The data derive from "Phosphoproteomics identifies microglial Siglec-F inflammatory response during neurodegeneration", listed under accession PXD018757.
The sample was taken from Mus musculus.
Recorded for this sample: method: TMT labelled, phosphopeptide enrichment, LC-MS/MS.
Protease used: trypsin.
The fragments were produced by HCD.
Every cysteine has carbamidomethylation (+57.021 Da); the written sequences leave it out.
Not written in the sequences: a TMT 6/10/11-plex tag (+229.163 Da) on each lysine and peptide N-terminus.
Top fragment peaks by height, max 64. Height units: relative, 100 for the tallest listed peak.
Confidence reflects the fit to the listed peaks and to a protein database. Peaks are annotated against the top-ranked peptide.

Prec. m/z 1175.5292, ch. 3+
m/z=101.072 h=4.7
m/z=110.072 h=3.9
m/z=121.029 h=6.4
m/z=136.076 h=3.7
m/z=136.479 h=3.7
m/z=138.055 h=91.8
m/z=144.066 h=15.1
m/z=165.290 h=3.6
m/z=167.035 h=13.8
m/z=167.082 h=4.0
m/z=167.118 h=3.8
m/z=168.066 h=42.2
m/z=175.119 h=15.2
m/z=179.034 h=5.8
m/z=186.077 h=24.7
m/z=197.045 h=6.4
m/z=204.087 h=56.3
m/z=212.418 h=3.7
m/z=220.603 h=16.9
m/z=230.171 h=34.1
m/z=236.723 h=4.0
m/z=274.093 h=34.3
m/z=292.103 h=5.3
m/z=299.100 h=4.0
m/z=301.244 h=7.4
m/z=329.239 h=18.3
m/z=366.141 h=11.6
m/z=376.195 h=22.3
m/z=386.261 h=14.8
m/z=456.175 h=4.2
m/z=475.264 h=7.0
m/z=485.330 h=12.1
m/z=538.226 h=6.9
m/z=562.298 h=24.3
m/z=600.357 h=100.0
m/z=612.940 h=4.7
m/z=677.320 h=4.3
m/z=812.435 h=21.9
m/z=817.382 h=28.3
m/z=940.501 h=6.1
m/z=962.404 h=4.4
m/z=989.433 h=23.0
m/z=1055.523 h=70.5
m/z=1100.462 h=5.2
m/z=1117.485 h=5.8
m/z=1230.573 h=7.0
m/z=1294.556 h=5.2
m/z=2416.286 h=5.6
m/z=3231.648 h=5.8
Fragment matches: 101.072 Q immonium, 175.119 y1, 230.171 tag ion, 301.244 a1, 329.239 b1, 376.195 y4, 386.261 b2, 456.175 internal DPDQ, 475.264 y5, 485.330 b3, 538.226 internal PPNND, 562.298 y6, 600.357 b4, 677.320 y7, 812.435 b6, 817.382 y9-CH4SO, 940.501 b7, 989.433 y11-CH4SO, 1055.523 b8, 1117.485 y12-CH4SO, 1230.573 y13-CH4SO
Leading candidate: VGVDPDQDPPPNNDS(ph)FQVLQGDGM(ox)DSVGGSR
Estimated probability: 90%
Explained intensity: 53%; Cleavages seen: 12 of 30; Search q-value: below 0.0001; Precursor neutral mass: 3523.566 Da; Stretches of unproven order: P5-D6, P9-M24, G28-S30